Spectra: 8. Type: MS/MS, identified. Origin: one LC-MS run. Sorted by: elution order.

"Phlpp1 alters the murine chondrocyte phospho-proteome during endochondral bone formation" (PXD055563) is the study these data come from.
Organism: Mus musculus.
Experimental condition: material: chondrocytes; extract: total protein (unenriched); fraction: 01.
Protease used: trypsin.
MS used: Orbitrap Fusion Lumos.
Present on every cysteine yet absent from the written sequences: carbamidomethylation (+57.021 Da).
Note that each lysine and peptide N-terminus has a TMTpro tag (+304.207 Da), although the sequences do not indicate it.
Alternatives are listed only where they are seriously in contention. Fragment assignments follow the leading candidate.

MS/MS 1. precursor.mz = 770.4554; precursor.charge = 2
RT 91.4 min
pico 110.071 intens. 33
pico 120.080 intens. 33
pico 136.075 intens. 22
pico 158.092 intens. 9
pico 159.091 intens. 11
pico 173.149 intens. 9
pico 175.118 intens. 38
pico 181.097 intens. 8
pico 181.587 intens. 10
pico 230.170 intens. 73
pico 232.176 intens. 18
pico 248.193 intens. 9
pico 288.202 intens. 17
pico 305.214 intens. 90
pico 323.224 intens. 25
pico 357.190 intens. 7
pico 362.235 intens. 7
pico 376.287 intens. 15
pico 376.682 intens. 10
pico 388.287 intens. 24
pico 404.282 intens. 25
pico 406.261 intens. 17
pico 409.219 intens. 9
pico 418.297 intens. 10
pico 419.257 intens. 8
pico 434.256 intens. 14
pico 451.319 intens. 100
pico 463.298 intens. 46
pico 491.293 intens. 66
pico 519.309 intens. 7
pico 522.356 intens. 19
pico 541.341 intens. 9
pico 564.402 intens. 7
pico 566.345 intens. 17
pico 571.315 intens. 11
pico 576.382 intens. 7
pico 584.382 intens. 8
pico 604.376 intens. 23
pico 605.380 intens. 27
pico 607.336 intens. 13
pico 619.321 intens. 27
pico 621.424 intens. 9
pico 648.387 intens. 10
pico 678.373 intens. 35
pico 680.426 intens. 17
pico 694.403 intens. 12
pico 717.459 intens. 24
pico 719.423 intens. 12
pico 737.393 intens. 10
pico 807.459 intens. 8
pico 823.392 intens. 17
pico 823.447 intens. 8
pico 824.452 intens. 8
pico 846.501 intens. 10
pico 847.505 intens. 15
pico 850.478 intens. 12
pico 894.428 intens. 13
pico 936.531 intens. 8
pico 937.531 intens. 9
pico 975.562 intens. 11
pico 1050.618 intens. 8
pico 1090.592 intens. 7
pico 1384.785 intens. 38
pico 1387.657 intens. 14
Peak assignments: y1 (451.319), intact tag (305.214), b1 (491.293), a1 (463.298), b3 (717.459), b2 (604.376), y2 (566.345), y3 (694.403), imm. W (159.091), b4 (846.501), y5 13C (937.531), y5 (936.531), y4 13C (824.452), y4 (823.447), a2 (576.382)
Top hit: WLLEQDK - very strong, 99%
Monoisotopic mass: 1538.8954 Da; Precursor error: +0.6 ppm; Cleavages seen: 6 of 6; Source protein: Pumilio homolog 3 (Pum3, Q8BKS9)

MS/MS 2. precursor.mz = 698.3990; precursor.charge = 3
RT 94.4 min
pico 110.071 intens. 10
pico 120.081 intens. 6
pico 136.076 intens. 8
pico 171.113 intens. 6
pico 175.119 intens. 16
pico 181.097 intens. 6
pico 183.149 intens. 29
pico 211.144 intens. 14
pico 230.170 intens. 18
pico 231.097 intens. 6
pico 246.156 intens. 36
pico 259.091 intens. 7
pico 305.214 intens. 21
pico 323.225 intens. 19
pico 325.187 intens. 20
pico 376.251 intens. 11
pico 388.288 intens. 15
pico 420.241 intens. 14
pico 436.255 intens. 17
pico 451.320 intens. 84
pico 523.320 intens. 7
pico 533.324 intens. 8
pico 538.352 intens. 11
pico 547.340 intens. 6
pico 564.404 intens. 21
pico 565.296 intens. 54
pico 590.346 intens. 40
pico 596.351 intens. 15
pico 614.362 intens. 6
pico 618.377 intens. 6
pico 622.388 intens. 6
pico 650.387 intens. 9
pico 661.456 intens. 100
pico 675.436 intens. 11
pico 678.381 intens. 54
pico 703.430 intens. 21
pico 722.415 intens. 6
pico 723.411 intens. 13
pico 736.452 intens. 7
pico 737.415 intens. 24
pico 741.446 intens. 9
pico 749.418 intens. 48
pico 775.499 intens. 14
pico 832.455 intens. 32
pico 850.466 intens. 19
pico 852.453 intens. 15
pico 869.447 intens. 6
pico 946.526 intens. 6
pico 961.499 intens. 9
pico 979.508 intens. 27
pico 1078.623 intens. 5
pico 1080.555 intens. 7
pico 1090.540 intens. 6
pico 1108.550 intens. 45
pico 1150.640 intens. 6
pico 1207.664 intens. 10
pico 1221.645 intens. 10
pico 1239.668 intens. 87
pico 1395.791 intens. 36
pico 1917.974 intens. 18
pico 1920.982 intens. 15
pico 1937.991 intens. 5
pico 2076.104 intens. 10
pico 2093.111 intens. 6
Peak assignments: y3 (661.456), y1 (451.320), b3 (678.381), b2 (565.296), b4 (749.418), b7 (1108.550), b5-H2O (832.455), internal-PL-CO (183.149), b6 (979.508), intact tag (305.214), y2 (564.404), internal-PLN (325.187), b5 (850.466), b1 (436.255), y4 (775.499), internal-PL (211.144), b6-H2O (961.499), a3 (650.387), a7 (1080.555), internal-EE (259.091), internal-TE (231.097), b7-H2O (1090.540)
Top hit: MEIATEEPLNPIK - very strong, 99%
Monoisotopic mass: 2092.1735 Da; Precursor error: +0.8 ppm; Cleavages seen: 11 of 12; Source protein: Inorganic pyrophosphatase 2, mitochondrial (Ppa2, Q91VM9)

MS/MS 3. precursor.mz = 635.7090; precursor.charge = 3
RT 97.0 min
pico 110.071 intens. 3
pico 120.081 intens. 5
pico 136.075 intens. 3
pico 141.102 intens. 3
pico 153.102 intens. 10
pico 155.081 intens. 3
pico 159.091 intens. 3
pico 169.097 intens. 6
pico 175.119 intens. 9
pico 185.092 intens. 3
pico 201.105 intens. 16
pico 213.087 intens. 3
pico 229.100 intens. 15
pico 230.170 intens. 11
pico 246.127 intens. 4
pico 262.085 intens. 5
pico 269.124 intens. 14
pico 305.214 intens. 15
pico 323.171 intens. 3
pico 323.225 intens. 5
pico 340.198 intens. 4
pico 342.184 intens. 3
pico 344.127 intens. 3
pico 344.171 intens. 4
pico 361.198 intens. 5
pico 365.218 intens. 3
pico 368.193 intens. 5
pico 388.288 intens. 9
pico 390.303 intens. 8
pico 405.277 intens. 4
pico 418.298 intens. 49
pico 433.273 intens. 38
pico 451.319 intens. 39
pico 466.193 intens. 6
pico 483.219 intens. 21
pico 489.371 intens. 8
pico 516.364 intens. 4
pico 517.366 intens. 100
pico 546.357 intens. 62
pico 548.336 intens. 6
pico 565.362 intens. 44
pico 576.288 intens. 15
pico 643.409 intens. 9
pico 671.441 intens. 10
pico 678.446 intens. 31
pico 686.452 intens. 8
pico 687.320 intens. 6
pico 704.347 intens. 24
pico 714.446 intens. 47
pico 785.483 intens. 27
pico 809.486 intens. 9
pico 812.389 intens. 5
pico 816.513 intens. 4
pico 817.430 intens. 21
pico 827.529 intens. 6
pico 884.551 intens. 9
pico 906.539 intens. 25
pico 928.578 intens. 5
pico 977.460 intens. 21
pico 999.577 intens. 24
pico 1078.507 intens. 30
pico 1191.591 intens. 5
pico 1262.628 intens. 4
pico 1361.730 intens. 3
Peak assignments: b2 (517.366), b1 (418.298), y2 (565.362), y1 (451.319), y3 (678.446), b5 (785.483), y5 (906.539), b7 (999.577), internal-PGNVD (483.219), internal-PM-CO (201.105), intact tag (305.214), internal-PM (229.100), internal-PGN (269.124), b4 (671.441), b6 (884.551), y4 (809.486), a2 (489.371), a1 (390.303), y2-NH3 (548.336), internal-VPGN (368.193), internal-PG (155.081), internal-DPM (344.127), internal-DP-CO (185.092), internal-DP (213.087), internal-PML (342.184)
Top hit: LVPGNVDPMLNK - very strong, 99%
Monoisotopic mass: 1904.1050 Da; Precursor error: +0.1 ppm; Cleavages seen: 10 of 11

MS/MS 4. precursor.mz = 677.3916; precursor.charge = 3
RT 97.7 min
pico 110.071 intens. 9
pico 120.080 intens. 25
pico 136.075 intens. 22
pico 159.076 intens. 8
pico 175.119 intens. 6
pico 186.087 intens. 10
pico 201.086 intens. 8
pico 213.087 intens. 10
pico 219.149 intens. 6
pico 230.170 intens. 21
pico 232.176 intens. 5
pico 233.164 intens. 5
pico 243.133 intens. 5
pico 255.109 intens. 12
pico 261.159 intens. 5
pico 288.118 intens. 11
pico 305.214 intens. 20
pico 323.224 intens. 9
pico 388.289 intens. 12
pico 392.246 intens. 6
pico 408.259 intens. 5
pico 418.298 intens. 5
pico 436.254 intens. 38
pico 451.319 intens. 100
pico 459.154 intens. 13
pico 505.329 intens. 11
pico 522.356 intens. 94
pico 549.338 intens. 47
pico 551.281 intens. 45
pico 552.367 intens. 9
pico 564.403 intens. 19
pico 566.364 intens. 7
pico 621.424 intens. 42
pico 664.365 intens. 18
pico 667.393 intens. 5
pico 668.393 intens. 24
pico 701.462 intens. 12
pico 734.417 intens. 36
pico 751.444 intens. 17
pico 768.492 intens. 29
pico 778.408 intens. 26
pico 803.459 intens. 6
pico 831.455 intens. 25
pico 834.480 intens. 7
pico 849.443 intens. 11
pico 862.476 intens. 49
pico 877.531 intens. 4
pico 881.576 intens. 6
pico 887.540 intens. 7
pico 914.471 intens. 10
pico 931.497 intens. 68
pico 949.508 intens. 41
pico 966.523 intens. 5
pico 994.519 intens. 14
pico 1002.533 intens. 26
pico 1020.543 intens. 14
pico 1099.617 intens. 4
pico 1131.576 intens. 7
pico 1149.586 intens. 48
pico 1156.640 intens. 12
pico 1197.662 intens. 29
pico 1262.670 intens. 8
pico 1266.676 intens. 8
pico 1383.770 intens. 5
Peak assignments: y1 (451.319), y2 (522.356), b6-H2O (931.497), b5 (862.476), b8 (1149.586), b2 (549.338), y3 (621.424), b6 (949.508), b1 (436.254), b4 (734.417), y4 (768.492), b7-H2O (1002.533), imm. F (120.080), intact tag (305.214), b7 (1020.543), internal-SAE (288.118), y2-NH3 (505.329), internal-QG (186.087), b9 (1262.670), internal-AE (201.086), internal-SA (159.076), b8-H2O (1131.576), a5 (834.480), y5 (881.576), internal-LF (261.159), internal-LF-CO (233.164), a1 (408.259), internal-EL (243.133)
Top hit: MLQGQSAELFVAK - very strong, 99%
Monoisotopic mass: 2029.1527 Da; Precursor error: +0.1 ppm; Cleavages seen: 11 of 12; Source protein: U3 small nucleolar RNA-associated protein 6 homolog (Utp6, Q8VCY6)

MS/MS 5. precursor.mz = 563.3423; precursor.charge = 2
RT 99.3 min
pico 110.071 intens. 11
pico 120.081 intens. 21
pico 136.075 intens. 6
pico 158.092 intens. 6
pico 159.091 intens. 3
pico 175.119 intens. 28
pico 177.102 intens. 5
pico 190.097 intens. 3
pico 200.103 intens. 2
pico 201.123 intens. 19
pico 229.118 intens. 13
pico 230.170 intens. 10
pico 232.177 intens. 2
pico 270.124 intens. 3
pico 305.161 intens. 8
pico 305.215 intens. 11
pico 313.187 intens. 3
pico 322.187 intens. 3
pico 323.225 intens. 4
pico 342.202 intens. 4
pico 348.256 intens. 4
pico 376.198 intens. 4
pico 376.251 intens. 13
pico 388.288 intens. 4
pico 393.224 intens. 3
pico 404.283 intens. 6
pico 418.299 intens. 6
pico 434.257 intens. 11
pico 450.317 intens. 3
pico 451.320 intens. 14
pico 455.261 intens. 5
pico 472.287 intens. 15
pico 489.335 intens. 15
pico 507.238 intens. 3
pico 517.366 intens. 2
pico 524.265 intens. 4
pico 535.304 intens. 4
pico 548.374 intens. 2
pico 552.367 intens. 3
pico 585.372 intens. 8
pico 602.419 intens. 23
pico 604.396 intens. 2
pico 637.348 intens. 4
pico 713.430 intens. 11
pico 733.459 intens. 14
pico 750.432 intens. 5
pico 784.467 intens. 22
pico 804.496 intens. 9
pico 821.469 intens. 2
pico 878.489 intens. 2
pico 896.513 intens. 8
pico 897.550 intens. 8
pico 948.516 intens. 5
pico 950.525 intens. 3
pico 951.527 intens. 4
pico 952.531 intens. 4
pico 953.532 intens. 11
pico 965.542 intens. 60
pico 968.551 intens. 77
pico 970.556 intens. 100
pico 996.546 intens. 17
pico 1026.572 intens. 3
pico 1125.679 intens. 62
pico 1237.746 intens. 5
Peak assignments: p (1125.679), y1 (175.119), b3 (602.419), imm. F (120.081), b2 (489.335), b4 (733.459), b1 (376.251), intact tag (305.215), b5 (804.496), y2-NH3 (305.161), y1-NH3 (158.092), y6 (750.432), y3-NH3 (376.198), y5 (637.348), a1 (348.256), y4 (524.265), y3 (393.224), y2 (322.187), y4-NH3 (507.238)
Top hit: AILMAFR - very strong, 99%
Monoisotopic mass: 1124.6701 Da; Precursor error: -0.0 ppm; Cleavages seen: 6 of 6; Source protein: Periodic tryptophan protein 2 homolog (Pwp2, Q8BU03)

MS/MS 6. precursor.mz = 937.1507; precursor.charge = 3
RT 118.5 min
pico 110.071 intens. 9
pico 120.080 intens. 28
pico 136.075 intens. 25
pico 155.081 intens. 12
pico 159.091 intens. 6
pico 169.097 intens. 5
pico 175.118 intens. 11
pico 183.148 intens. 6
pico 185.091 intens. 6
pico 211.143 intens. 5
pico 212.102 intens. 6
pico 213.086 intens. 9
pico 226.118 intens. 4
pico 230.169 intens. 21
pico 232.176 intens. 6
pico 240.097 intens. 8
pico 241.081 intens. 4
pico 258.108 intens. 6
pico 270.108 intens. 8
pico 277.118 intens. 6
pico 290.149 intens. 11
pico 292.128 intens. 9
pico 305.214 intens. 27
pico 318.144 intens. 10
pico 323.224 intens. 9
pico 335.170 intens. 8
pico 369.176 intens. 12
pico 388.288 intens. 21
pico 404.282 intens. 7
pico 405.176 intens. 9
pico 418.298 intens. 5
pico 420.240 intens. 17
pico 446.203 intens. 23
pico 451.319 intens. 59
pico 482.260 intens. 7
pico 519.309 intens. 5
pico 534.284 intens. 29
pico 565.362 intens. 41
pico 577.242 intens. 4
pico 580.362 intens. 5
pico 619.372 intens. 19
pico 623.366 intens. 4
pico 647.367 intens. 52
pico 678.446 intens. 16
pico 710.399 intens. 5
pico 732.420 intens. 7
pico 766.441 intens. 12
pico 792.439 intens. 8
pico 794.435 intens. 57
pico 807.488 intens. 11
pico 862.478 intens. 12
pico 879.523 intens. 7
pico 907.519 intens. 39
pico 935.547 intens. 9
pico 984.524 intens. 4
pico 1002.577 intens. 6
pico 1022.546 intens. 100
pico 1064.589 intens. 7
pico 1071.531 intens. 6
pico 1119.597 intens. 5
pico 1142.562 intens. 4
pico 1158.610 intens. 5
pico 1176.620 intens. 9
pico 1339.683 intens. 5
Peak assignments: b6 (1022.546), y1 (451.319), b4 (794.435), b3 (647.367), y2 (565.362), b5 (907.519), b2 (534.284), imm. F (120.080), intact tag (305.214), imm. Y (136.075), internal-PGYQ (446.203), a3 (619.372), b1 (420.240), y3 (678.446), internal-PG (155.081), a4 (766.441), y4 (807.488), internal-PGY (318.144), internal-DP (213.086), internal-FEQ (405.176), b8 (1176.620), internal-YQ (292.128), y5 (935.547), internal-DPG (270.108), internal-EQ-H2O (240.097), y6 (1064.589), a5 (879.523), internal-EQ (258.108), internal-FE (277.118), internal-DP-CO (185.091), b7 (1119.597), b9 (1339.683), b8-H2O (1158.610), internal-PGYQM (577.242)
Top hit: DNIFIDPGYQMFEQELNK - very strong, 99%
Monoisotopic mass: 2808.4290 Da; Precursor error: +0.5 ppm; Cleavages seen: 15 of 17; Source protein: Zinc finger MYM-type protein 2 (Zmym2, Q9CU65)

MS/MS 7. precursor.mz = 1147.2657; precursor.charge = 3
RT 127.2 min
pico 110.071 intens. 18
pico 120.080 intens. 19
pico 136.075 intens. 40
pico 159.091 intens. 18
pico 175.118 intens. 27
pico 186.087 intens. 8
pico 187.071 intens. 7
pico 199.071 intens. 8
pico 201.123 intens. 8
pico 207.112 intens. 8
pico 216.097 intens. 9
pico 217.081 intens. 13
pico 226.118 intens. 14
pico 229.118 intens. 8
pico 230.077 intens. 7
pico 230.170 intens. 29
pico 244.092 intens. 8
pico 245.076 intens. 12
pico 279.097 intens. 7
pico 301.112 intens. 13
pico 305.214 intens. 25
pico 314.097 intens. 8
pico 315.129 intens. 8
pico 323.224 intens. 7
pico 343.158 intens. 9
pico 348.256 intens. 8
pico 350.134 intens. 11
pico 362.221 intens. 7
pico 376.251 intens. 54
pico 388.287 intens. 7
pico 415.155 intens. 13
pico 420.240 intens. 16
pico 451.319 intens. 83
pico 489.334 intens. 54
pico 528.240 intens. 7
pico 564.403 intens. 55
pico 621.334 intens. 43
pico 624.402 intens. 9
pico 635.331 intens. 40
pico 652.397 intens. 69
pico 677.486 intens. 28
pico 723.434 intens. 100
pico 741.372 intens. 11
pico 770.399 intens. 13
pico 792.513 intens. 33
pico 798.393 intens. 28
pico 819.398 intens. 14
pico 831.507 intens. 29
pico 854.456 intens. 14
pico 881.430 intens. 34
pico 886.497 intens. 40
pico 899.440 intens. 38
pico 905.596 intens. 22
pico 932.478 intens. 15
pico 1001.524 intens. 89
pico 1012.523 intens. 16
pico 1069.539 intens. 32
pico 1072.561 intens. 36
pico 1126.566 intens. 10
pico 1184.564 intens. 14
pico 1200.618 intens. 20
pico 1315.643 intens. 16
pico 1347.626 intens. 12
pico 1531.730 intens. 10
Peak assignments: b4 (723.434), b6 (1001.524), y1 (451.319), b3 (652.397), y2 (564.403), b1 (376.251), b2 (489.334), b5 (886.497), imm. Y (136.075), b7 (1072.561), y4 (792.513), y3 (677.486), intact tag (305.214), y5 (905.596), b8 (1200.618), imm. F (120.080), b9 (1315.643), internal-AND (301.112), internal-DT (217.081), internal-NAND (415.155), internal-DE (245.076), internal-AYD (350.134), b11 (1531.730), internal-NDI (343.158), a3 (624.402), internal-QD-CO (216.097), internal-QD (244.092), internal-NA (186.087), internal-DT-H2O (199.071), internal-LS (201.123), a1 (348.256), internal-DI (229.118), internal-DAQ (315.129), internal-YD (279.097), internal-DA (187.071), internal-ND (230.077)
Top hit: ALYAYDAQDTDELSFNANDIIDIIK - very strong, 99%
Monoisotopic mass: 3438.7692 Da; Precursor error: +1.8 ppm; Cleavages seen: 15 of 24; Source protein: Unconventional myosin-Ie (Myo1e, E9Q634)
Another precursor seems to contribute: DTNYTLNTDSLDWALYDHLM(+15.99)DFLADR/3 at m/z 1146.88, with y1 (175.118), y5 (621.334), b3 (635.331), b4 (798.393), b5 (899.440), b6 (1012.523), b7 (1126.566)

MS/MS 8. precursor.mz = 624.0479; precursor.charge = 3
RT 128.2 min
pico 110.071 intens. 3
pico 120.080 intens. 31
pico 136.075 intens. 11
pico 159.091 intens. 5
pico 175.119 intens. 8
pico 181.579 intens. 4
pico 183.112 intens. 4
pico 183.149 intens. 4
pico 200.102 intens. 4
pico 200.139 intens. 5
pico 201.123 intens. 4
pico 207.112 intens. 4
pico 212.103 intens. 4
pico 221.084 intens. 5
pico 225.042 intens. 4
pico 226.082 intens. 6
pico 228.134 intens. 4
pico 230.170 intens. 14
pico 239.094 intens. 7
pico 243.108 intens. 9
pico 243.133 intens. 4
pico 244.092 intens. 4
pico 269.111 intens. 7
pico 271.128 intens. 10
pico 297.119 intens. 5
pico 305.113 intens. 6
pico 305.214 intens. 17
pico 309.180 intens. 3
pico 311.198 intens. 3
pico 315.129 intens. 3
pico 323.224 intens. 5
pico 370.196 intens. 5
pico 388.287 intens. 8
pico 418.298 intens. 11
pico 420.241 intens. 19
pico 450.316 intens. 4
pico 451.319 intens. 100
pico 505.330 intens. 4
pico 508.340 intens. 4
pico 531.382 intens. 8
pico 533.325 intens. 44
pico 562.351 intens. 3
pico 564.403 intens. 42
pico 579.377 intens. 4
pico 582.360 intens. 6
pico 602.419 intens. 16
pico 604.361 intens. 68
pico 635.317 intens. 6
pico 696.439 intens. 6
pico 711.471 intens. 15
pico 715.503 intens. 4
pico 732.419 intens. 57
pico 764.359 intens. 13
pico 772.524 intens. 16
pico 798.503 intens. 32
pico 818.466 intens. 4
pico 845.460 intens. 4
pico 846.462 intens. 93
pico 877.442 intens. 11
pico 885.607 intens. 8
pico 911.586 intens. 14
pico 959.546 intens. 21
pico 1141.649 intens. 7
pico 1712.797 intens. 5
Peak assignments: y1 (451.319), b5 (846.462), b3 (604.361), b4 (732.419), b2 (533.325), y2 (564.403), y4 (798.503), imm. F (120.080), b6 (959.546), b1 (420.241), intact tag (305.214), y3 (711.471), y5 (911.586), internal-QN (243.108), b8-H2O (1141.649), internal-NI-CO (200.139), internal-LS (201.123), internal-AQ (200.102), internal-NI (228.134), a5 (818.466), internal-LS-H2O (183.112), a2 (505.330)
Top hit: DIAQNILSFLK - very strong, 99%
Monoisotopic mass: 1869.1221 Da; Precursor error: -0.1 ppm; Cleavages seen: 10 of 10; Source protein: Erythroid differentiation-related factor 1 (Edrf1, Q6GQV7)